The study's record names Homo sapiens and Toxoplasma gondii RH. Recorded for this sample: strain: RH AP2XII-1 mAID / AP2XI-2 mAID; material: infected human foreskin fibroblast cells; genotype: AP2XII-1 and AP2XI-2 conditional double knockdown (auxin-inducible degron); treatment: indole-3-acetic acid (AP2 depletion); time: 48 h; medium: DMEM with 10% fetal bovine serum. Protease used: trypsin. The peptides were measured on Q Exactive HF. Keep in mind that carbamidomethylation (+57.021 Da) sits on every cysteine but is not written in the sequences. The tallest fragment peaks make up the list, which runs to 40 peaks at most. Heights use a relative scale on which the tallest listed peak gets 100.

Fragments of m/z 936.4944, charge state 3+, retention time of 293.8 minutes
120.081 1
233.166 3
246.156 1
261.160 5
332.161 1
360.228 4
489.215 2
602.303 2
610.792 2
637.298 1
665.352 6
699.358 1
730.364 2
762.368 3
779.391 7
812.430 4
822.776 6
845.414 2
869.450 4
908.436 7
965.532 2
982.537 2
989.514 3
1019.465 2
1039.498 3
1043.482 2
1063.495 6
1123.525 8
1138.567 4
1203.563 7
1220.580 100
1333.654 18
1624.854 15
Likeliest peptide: IFVVFGPILSCQLLPSQENPQQHR (confidence 90%)
Formula: C127H199N35O35S | Calculated monoisotopic mass: 2806.4589 Da | Precursor mass error: +0.9 ppm | Bond coverage: 8 of 23 | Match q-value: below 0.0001 | Protein match: RNA recognition motif-containing protein (BN1205_046590, B9PUI6) | Organism: Toxoplasma gondii | Measured neutral mass: 2806.461 Da | Residues the ladder does not order: I1-F2, V4-L13, S16-Q17, P20-R24
Peak annotations: 665.352 is y5, 779.391 is y6, 908.436 is y7, 1123.525 is y9, 1220.580 is y10, 610.792 is y10(2+), 1333.654 is y11, 261.160 is b2, 360.228 is b3, 762.368 is y6-17, 1019.465 is y8-17, 233.166 is a2, 489.215 is int. LSCQ, 120.081 is F immonium